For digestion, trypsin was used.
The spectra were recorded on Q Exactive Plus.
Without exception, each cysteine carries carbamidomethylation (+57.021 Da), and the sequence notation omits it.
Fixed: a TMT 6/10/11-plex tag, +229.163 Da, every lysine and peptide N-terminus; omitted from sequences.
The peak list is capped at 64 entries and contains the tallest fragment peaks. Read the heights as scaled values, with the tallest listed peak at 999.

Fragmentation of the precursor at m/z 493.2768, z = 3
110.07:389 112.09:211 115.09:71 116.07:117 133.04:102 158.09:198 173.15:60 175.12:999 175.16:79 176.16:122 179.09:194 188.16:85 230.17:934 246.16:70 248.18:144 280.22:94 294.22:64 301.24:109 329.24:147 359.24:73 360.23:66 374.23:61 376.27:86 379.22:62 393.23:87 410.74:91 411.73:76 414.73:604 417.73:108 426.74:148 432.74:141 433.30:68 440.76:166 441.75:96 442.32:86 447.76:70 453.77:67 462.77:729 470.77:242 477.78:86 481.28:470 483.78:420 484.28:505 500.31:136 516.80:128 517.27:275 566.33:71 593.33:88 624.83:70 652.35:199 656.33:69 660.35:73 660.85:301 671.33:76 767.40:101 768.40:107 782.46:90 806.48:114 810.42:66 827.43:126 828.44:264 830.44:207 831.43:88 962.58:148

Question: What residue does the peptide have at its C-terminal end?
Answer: Arginine, i.e. R.

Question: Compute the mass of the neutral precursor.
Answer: Neutral mass: 1476.809 Da; formula: (m/z − 1.00728) × 3.

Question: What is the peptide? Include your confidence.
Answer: KCVDAVGDR
Assignment confidence: secure

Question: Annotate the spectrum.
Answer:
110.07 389 unassigned
112.09 211 imm. R-NH3
115.09 71 unassigned
116.07 117 unassigned
133.04 102 imm. C(cam)
158.09 198 y1-NH3
173.15 60 unassigned
175.12 999 y1
175.16 79 unassigned
176.16 122 unassigned
179.09 194 unassigned
188.16 85 unassigned
230.17 934 intact tag
246.16 70 unassigned
248.18 144 unassigned
280.22 94 unassigned
294.22 64 b1++
301.24 109 unassigned
329.24 147 unassigned
359.24 73 unassigned
360.23 66 unassigned
374.23 61 b2++
376.27 86 unassigned
379.22 62 unassigned
393.23 87 unassigned
410.74 91 unassigned
411.73 76 unassigned
414.73 604 unassigned
417.73 108 unassigned
426.74 148 unassigned
432.74 141 unassigned
433.30 68 unassigned
440.76 166 unassigned
441.75 96 unassigned
442.32 86 unassigned
447.76 70 unassigned
453.77 67 unassigned
462.77 729 unassigned
470.77 242 unassigned
477.78 86 unassigned
481.28 470 b4++
483.78 420 unassigned
484.28 505 unassigned
500.31 136 unassigned
516.80 128 b5++
517.27 275 y5
566.33 71 b6++
593.33 88 unassigned
624.83 70 unassigned
652.35 199 b8++
656.33 69 unassigned
660.35 73 unassigned
660.85 301 unassigned
671.33 76 unassigned
767.40 101 unassigned
768.40 107 unassigned
782.46 90 unassigned
806.48 114 unassigned
810.42 66 unassigned
827.43 126 unassigned
828.44 264 unassigned
830.44 207 unassigned
831.43 88 unassigned
962.58 148 unassigned